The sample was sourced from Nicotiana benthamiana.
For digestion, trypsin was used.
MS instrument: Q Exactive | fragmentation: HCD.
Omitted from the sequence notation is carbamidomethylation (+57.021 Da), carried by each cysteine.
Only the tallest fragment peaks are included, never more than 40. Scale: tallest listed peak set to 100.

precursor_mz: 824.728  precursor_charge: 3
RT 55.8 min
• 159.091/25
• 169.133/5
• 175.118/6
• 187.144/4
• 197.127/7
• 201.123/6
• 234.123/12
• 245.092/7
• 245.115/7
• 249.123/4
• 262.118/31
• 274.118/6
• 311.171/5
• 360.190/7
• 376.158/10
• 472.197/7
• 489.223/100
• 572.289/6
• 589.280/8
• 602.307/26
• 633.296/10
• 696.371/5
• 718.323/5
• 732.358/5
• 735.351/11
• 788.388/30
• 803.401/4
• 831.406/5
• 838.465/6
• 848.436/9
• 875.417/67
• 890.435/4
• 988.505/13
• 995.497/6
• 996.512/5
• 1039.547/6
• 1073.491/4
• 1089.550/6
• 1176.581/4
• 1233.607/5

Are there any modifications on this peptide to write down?
No.

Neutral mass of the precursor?
Result 2471.162 Da; calc: (m/z − 1.00728) × 3.

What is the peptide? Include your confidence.
NFNPVYLFDEGSTISWIPCGR (0.99)

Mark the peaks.
y4 489.223, y7 875.417, b2 262.118, y6 788.388, y5 602.307, imm(W) 159.091, y8 988.505, a2 234.123, b6 735.351, b3 376.158, b7 848.436, b2-NH3 245.092, internal PVY 360.190, internal PV 197.127, y4-NH3 472.197, y4²⁺ 245.115, b5 572.289, y1 175.118, y9 1089.550, internal SW 274.118, b8 995.497, internal IS 201.123, b6-NH3 718.323, internal PV-CO 169.133, b7-NH3 831.406, y11 1233.607, internal NPV 311.171, y10 1176.581